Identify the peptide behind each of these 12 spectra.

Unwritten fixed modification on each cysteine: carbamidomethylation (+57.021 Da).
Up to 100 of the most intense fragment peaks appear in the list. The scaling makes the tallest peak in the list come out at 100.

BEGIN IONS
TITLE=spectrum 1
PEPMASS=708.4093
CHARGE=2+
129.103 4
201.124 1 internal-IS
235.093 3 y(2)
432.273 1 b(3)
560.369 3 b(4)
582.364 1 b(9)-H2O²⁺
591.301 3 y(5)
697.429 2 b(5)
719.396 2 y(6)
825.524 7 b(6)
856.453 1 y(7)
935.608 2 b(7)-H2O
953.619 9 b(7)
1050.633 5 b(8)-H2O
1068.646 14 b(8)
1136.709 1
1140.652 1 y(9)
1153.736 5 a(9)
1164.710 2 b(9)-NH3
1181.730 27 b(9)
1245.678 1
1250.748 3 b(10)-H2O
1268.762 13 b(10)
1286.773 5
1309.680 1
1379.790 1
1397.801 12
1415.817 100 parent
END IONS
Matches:
* FKRKHKKDISE (confident)
PTMs: none
Molecular formula: C63H106N20O17
Backbone bonds with an ion: 9 of 10
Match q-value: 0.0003

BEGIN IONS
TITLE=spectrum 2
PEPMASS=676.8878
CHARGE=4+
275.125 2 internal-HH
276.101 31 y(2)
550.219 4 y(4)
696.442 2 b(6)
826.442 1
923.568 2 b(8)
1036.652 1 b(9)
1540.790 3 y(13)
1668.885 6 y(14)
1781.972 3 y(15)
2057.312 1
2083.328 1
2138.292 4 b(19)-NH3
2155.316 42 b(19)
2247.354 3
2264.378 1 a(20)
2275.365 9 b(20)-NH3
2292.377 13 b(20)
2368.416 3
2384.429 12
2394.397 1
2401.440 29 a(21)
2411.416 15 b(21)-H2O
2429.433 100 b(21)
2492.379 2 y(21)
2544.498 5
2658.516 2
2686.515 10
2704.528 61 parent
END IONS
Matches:
* VILRVDNIIKAAPRKRVPDHHPC (probable)
PTMs: only the fixed ones
Molecular formula: C119H202N40O30S
Backbone bonds with an ion: 8 of 22
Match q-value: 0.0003

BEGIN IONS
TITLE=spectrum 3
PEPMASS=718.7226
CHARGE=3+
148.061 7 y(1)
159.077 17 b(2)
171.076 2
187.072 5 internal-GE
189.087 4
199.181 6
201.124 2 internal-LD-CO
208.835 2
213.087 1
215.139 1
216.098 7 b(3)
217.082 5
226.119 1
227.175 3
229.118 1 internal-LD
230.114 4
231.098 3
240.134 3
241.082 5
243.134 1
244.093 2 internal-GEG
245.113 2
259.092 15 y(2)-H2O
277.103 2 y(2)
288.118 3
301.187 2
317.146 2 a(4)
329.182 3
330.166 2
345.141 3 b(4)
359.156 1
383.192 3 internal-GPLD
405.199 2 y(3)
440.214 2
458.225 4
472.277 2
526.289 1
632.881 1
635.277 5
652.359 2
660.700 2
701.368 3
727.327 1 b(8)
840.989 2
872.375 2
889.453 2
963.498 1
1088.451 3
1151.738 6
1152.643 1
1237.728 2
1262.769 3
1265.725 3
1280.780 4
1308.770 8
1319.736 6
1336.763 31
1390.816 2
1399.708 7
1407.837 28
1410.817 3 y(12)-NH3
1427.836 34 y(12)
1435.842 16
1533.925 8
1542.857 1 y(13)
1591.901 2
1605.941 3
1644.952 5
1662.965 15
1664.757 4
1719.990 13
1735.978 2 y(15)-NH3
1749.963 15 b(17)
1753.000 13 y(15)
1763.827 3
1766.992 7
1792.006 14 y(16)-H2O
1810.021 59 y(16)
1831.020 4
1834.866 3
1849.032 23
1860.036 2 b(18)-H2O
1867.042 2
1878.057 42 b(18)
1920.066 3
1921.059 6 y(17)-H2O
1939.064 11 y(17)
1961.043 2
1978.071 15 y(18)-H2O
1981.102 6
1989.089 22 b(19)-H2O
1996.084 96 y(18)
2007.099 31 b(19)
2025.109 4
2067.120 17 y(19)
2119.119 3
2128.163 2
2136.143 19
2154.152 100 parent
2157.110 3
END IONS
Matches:
* SAGEGPLDVRLRKLAGEKEE (confident)
PTMs: none
Molecular formula: C91H156N28O32
Backbone bonds with an ion: 10 of 19
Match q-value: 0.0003

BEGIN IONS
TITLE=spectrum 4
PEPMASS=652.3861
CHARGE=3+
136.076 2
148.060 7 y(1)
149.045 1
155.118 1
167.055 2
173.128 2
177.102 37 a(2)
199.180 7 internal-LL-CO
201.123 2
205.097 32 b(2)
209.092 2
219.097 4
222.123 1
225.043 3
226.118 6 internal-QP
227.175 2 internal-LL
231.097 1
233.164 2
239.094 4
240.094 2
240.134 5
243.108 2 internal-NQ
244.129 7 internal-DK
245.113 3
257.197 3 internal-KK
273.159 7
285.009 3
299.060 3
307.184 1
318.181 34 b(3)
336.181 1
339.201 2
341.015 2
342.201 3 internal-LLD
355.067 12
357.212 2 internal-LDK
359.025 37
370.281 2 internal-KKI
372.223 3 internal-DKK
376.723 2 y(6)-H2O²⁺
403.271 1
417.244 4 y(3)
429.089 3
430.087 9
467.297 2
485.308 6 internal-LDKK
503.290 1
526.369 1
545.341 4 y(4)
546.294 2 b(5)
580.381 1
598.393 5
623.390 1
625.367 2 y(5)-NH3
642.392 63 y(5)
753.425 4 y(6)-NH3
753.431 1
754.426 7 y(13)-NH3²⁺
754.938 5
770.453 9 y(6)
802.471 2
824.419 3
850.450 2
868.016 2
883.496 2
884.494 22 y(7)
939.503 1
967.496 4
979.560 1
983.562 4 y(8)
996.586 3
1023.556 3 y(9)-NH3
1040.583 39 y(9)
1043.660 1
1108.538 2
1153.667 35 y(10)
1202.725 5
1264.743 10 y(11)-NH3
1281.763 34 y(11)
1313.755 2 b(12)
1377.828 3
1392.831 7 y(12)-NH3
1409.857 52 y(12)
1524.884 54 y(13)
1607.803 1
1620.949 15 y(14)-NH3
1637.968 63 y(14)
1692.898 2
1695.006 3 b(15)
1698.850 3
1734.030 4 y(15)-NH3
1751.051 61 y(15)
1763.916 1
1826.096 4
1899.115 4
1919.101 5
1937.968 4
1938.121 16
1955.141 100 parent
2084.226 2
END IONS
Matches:
* GFLLDKKIGVNQPKRIE (confident)
PTMs: none
Molecular formula: C89H151N25O24
Backbone bonds with an ion: 15 of 16
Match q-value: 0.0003

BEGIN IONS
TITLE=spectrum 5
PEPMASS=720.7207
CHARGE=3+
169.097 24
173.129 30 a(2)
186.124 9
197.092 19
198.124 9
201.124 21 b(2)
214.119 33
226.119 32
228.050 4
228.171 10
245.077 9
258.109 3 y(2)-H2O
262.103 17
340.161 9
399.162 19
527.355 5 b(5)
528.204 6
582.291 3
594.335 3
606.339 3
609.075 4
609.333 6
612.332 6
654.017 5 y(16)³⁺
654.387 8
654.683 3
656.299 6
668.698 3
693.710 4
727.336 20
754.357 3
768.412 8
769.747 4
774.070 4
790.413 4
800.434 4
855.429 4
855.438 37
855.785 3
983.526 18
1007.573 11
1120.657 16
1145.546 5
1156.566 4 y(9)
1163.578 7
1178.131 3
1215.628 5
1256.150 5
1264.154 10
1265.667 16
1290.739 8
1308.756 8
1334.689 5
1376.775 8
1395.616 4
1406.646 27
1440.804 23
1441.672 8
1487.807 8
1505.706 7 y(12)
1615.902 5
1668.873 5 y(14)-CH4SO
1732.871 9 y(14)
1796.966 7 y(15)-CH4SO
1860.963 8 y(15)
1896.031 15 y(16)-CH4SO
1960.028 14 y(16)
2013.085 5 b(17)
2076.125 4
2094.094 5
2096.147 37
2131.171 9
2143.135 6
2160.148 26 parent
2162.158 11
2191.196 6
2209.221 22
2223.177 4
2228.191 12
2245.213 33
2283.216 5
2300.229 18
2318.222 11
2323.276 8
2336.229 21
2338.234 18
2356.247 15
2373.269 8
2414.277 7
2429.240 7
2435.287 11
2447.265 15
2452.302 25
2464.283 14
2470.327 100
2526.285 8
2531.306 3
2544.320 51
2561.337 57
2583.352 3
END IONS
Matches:
* TVVKVKPHDKDAKM(ox)KYQE (probable)
PTMs: oxidation on M14
Molecular formula: C95H158N26O29S
Backbone bonds with an ion: 7 of 17
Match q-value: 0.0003

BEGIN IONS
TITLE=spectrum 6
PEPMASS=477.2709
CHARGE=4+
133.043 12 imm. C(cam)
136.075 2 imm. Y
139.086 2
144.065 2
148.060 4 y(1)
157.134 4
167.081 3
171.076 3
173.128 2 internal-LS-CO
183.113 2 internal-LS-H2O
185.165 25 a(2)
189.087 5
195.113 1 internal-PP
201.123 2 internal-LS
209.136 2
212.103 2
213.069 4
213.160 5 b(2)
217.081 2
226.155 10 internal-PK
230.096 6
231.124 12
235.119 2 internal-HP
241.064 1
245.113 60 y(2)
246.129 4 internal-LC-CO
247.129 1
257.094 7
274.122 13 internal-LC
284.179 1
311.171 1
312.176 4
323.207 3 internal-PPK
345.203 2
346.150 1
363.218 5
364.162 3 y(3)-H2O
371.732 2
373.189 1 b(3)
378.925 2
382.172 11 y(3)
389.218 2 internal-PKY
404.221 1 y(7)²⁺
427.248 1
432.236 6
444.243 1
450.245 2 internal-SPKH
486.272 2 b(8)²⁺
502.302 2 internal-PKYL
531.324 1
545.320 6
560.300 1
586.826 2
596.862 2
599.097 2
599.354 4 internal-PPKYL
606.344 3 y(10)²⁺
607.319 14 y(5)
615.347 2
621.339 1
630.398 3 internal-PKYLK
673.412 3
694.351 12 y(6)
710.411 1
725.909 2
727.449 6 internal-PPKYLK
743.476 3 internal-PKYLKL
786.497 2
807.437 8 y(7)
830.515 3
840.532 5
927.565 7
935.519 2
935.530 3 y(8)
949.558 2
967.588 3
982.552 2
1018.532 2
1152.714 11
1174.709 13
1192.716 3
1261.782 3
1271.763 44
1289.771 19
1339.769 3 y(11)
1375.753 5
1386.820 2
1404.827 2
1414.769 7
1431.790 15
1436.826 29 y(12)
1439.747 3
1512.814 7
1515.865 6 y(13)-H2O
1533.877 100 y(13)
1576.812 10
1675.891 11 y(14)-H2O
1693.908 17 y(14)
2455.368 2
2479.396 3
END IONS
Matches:
* VLCPPKYLKLSPKHPE (confident)
PTMs: only the fixed ones
Molecular formula: C89H144N22O22S
Backbone bonds with an ion: 12 of 15
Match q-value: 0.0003

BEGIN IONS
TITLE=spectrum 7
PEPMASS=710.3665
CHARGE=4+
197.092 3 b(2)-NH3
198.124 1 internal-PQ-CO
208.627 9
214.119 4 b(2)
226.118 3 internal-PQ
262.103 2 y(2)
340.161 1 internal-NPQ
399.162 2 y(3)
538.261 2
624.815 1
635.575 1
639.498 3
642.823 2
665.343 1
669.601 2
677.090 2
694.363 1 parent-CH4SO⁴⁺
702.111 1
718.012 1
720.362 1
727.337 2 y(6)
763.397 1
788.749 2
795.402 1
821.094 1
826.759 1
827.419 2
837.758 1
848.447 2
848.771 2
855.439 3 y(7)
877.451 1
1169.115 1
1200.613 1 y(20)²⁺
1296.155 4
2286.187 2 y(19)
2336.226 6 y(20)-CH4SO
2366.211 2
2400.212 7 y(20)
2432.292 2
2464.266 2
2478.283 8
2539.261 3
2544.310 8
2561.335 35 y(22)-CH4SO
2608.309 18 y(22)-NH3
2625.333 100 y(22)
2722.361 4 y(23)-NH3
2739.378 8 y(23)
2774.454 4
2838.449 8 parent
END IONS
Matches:
* VNPQNKAARLQISM(ox)CQKKAKEHNE (probable)
PTMs: oxidation on M14
Molecular formula: C117H200N40O38S2
Backbone bonds with an ion: 8 of 23
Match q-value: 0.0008

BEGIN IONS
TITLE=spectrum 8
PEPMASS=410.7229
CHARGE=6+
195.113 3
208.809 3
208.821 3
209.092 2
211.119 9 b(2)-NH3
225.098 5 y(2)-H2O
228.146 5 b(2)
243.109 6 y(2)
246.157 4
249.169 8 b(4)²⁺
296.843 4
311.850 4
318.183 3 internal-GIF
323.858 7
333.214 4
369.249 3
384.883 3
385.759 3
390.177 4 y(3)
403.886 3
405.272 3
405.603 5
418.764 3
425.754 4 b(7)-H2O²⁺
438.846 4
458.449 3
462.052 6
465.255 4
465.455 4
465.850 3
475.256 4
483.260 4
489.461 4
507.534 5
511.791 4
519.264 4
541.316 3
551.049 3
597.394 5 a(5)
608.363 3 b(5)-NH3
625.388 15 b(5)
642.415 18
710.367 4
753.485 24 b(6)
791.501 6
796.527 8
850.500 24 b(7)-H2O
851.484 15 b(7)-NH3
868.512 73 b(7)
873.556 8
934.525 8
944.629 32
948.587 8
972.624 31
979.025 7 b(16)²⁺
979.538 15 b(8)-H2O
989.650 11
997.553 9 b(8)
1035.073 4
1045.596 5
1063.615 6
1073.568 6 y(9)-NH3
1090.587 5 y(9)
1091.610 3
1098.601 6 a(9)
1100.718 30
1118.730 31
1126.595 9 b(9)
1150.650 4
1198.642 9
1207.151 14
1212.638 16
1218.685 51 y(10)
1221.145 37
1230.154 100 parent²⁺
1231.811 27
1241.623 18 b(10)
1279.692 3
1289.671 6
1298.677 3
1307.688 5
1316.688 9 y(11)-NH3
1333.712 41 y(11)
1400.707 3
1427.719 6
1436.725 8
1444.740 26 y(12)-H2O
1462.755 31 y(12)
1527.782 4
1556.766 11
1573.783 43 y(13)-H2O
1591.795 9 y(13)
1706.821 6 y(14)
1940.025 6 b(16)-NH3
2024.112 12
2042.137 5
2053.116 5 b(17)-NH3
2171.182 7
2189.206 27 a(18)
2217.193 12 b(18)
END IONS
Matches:
* ARIRQKDEEDKARFRGIFSH (confident)
PTMs: none
Molecular formula: C106H171N37O31
Backbone bonds with an ion: 12 of 19
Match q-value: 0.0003

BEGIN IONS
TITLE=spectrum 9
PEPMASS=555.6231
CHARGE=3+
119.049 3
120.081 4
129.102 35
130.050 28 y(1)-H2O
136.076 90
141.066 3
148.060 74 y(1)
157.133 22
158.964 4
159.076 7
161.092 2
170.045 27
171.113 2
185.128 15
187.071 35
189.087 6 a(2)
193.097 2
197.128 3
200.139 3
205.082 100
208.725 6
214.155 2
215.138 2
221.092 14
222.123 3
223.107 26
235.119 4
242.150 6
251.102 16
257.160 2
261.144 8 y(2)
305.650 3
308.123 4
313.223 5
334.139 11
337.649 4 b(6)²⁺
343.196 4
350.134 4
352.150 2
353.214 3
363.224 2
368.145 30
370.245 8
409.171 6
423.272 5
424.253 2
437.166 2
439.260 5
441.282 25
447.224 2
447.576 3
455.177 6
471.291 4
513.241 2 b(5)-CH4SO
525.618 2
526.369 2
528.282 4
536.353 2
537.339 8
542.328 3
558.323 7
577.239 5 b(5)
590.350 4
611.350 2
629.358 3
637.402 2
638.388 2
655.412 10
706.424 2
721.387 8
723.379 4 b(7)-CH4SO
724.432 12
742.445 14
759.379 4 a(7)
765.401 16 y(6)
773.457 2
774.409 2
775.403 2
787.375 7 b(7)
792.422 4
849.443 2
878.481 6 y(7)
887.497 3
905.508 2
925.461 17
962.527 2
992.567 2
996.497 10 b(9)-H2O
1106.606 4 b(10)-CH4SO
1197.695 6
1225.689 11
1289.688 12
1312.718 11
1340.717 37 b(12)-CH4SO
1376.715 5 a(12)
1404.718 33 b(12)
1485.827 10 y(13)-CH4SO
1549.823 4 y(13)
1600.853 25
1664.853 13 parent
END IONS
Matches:
* DTRM(ox)GPLINRPHLE (confident)
PTMs: oxidation on M4
Molecular formula: C70H117N23O22S
Backbone bonds with an ion: 7 of 13
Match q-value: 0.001

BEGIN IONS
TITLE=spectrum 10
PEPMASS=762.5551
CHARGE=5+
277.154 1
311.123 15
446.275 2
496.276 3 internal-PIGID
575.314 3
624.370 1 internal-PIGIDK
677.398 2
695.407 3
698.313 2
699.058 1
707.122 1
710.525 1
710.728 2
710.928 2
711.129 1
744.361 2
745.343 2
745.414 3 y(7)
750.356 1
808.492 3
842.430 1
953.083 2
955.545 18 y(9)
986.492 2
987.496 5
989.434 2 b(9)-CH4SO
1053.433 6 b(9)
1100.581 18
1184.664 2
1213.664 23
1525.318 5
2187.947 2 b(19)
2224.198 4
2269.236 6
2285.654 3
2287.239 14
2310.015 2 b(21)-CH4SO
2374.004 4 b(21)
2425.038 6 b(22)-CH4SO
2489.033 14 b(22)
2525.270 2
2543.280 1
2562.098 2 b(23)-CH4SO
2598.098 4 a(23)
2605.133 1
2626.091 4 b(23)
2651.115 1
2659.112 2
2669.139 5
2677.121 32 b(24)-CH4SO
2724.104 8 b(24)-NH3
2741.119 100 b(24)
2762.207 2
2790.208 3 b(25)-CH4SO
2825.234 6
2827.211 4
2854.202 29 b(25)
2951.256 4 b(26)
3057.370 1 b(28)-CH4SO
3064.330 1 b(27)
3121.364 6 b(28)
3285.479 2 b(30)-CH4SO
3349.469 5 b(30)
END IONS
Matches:
* GRCGGRM(ox)FDCRDVAFTVGEGEDHDIPIGIDKALE (probable)
PTMs: oxidation on M7
Molecular formula: C159H250N48O55S3
Backbone bonds with an ion: 11 of 33
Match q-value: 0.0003

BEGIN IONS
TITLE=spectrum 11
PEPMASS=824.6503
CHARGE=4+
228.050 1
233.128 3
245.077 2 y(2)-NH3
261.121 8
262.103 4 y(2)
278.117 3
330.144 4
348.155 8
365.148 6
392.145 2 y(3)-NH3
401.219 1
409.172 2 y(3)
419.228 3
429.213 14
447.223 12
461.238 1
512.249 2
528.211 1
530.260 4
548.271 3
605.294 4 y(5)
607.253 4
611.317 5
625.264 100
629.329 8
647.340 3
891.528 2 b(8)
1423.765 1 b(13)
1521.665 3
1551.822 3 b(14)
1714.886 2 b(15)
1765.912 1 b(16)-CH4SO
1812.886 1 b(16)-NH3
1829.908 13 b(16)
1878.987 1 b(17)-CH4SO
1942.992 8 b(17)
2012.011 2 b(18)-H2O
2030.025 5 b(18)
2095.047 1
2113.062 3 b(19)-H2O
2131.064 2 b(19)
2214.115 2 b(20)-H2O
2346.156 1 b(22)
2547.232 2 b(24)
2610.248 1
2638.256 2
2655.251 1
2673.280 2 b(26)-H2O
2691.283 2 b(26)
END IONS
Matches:
* SKGKITYLKGEAM(ox)QYDLSTTGGNSGSPVFNE (probable)
PTMs: oxidation on M13
Molecular formula: C142H223N37O51S
Backbone bonds with an ion: 13 of 30
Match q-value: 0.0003

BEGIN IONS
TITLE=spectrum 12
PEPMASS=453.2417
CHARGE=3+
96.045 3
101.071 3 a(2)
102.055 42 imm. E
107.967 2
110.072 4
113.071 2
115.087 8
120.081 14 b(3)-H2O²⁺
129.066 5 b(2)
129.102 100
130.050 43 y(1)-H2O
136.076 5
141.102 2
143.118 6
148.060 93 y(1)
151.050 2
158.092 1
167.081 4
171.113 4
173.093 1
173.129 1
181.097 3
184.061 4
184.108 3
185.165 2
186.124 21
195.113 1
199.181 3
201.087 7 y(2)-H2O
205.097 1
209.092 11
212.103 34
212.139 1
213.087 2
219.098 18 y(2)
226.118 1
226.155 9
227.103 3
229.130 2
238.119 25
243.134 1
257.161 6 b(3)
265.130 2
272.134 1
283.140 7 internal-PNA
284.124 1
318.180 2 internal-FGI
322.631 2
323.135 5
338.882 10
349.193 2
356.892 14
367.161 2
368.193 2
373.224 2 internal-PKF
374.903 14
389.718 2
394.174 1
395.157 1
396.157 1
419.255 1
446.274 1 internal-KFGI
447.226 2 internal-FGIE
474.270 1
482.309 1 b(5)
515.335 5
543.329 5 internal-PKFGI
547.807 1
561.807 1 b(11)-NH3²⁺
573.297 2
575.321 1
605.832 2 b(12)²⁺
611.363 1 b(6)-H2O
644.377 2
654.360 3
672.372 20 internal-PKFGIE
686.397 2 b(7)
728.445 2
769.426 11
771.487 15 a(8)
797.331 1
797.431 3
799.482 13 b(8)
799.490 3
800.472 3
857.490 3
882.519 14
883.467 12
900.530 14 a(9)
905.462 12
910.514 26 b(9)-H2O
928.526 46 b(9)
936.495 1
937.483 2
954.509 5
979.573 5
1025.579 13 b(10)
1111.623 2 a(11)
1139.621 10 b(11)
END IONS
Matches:
* AGKPKFGIEPNAE (confident)
PTMs: none
Molecular formula: C61H96N16O19
Backbone bonds with an ion: 9 of 12
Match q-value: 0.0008

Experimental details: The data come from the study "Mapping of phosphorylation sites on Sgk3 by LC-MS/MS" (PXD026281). Sample species: Homo sapiens. Peptides were generated by digestion with Glu-C. Mass spectrometer: Q Exactive. Fragment peaks have been charge-reduced to 1+ wherever their charge could be determined.